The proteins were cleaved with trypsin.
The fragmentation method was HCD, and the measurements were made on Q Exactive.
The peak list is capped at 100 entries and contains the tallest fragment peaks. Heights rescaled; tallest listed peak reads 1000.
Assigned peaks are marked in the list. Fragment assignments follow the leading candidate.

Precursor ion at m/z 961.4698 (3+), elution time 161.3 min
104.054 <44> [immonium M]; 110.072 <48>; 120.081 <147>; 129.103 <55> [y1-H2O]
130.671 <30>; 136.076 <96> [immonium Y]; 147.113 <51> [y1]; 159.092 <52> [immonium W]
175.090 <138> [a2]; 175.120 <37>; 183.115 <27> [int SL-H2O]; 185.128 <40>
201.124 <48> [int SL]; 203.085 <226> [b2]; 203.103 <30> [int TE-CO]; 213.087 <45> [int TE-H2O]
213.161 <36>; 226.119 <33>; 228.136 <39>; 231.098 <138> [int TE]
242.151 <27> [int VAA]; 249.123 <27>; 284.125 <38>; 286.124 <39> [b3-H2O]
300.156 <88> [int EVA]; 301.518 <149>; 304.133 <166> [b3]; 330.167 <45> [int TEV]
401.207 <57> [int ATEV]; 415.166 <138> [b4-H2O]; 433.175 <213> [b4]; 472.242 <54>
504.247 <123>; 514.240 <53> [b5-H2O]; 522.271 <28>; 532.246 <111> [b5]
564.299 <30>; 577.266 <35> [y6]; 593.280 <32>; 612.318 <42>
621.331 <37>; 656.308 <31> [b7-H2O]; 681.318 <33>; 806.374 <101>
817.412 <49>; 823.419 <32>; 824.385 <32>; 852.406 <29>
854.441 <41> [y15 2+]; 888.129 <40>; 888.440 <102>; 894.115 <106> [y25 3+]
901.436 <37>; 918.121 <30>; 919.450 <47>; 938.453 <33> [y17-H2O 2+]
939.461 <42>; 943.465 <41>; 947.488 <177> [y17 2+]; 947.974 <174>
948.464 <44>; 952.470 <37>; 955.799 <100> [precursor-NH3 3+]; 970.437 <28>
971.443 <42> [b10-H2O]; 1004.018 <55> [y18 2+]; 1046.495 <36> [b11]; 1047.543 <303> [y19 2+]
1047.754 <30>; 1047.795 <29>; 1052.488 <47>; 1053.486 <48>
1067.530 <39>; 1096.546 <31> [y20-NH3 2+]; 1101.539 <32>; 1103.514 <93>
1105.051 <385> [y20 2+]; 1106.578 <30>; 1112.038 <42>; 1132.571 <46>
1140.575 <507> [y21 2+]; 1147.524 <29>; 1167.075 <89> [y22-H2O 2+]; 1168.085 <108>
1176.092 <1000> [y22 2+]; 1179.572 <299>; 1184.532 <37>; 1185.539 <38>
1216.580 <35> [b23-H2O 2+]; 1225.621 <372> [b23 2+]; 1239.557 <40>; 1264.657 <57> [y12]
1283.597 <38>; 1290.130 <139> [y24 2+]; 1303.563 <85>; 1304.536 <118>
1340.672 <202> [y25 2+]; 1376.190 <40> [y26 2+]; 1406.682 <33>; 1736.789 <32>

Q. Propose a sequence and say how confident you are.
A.
1. MATEVAADSLGEEWKGYVVRISGGNDK: 99%